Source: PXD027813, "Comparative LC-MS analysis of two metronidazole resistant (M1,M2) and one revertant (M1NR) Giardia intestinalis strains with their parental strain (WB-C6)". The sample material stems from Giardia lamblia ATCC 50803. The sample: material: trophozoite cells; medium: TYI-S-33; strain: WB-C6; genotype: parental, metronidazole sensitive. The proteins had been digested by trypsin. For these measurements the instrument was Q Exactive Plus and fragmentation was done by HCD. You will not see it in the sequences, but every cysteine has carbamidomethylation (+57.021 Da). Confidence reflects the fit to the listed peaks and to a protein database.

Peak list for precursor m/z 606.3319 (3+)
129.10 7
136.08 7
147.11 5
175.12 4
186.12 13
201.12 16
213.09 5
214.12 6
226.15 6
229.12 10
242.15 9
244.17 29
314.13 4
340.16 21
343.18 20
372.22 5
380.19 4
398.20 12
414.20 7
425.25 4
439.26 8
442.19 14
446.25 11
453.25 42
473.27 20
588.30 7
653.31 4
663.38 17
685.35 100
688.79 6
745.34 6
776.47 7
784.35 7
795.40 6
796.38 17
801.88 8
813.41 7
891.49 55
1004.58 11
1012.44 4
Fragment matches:
147.11,y1
244.17,y2
372.22,y4
473.27,y5
588.30,y6
685.35,y7
343.18,y7++
813.41,y8
340.16,b3
453.25,b4
663.38,b6
776.47,b7
891.49,b8
446.25,b8++
1004.58,b9
129.10,y1-H2O
226.15,y2-H2O
795.40,y8-H2O
796.38,y8-NH3
398.20,y8-H2O++
425.25,a4
201.12,int LD-CO
213.09,int PD
229.12,int LD
242.15,int IQ
314.13,int PDT
439.26,int PLLD
442.19,int QPDT
Best candidate: TTHLPLLDIQPDTGAPK (0.99)
Precursor error: +0.4 ppm | Explained intensity: 86% | Backbone bonds with an ion: 12 of 16 | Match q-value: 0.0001 | Protein: Pyrophosphate--fructose 6-phosphate 1-phosphotransferase (GL50803_14993, E2RU81) | Protein positions: 48-64 | Protein's organism: Giardia intestinalis